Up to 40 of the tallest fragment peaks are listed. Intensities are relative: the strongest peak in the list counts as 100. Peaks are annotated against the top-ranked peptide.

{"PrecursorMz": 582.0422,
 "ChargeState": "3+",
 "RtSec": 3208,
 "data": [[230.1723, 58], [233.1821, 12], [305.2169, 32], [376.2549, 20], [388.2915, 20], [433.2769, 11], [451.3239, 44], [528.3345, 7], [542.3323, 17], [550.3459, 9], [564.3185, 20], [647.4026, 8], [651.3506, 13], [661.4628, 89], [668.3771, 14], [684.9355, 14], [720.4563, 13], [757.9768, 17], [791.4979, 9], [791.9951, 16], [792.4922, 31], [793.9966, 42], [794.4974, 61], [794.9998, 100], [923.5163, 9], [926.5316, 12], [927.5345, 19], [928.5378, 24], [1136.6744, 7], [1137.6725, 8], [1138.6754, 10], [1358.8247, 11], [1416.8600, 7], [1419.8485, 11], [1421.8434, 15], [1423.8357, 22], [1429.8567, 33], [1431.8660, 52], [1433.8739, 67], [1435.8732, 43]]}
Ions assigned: 451.3239 [y1]; 661.4628 [y3]; 684.9355 [y7++]; 376.2549 [b1]; 433.2769 [b2]; 564.3185 [b3]; 651.3506 [b4]; 542.3323 [b5++]; 647.4026 [b7++]; 305.2169 [whole tag]
Call: (tmtpro)-AGMSK(tmtpro)PIK(tmtpro) - 99%
Modified residues: a TMTpro tag on the N-terminus, a TMTpro tag on K5 and a TMTpro tag on K8
Theoretical neutral mass: 1743.0898 Da
Precursor error: +8.5 ppm
Explained intensity: 26%
Bond coverage: 6 of 7
Order not shown by the fragments: P6-I7

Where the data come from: The sample was taken from Mus musculus. The study examines how protein solubility changes in mouse neocortex during aging, profiling the insoluble proteome (insolubilome) as a readout of proteostasis. Neocortex tissue fractions from mice of different ages were labelled with 18-plex TMT, pooled and fractionated, so every run contains all conditions. The sample: run type: fraction series; material: neocortex; fraction: basic pH fraction 30. The sample was digested using trypsin. Tandem mass spectra were obtained on Orbitrap Exploris 480 by means of HCD fragmentation.